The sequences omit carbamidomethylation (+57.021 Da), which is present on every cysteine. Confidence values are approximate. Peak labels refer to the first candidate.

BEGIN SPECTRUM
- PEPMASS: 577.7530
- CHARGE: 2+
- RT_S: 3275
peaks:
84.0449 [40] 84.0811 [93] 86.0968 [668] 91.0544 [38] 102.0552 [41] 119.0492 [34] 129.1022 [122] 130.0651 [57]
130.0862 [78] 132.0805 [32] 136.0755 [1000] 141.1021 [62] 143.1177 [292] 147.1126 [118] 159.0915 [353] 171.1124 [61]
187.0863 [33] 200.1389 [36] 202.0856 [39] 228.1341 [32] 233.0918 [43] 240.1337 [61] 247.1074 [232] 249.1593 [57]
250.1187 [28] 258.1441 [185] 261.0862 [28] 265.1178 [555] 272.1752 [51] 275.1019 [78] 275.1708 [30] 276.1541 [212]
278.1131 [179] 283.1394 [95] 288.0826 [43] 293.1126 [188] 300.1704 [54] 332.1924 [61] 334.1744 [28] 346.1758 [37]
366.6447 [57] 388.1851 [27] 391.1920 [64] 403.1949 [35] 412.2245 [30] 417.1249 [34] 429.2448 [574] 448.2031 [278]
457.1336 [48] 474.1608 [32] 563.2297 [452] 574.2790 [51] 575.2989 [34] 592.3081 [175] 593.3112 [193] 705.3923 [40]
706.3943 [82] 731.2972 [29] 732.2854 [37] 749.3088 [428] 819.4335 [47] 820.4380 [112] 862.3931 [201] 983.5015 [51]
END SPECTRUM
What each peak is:
- y1 +K, 147.1126
- y2 +E, 276.1541
- y4 +GD, 448.2031
- y5 +D, 563.2297
- y6 +W, 749.3088
- y7 +L, 862.3931
- b2 +EY, 293.1126
- y1-H2O, 129.1022
- y1-NH3, 130.0862
- y2-H2O, 258.1441
- y6-H2O, 731.2972
- y6-NH3, 732.2854
- y6-NH3++, 366.6447
- b2-H2O, 275.1019
- b3-H2O, 388.1851
- a1, 102.0552
- a2, 265.1178
- internal LW-CO, 272.1752
- internal DGD, 288.0826
- internal LW, 300.1704
- internal DGDE, 417.1249
- internal WDGD, 474.1608
- imm. E-H2O, 84.0449
- imm. K-NH3, 84.0811
- imm. L/I, 86.0968
- imm. Y, 136.0755
- imm. W, 159.0915
Top candidate: EYLWDGDEK (prob. 99%)
Mods: none
Elemental formula: C52H71N11O19
Monoisotopic mass: 1153.4928 Da
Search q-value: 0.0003
Protein: Aldose 1-epimerase family protein (PBR_1776, D8DW65)
Order taken from the database: E1-Y2, G6-D7

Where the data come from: Material from Segatella baroniae B14 was analysed. Protein extraction, SDS-PAGE, in-gel tryptic digest, STAGE tips; nano-LC (C18, 110 min gradient) on Q Exactive HF-X, label-free quantification with MaxQuant. Protease used: trypsin. Fragmentation method: HCD.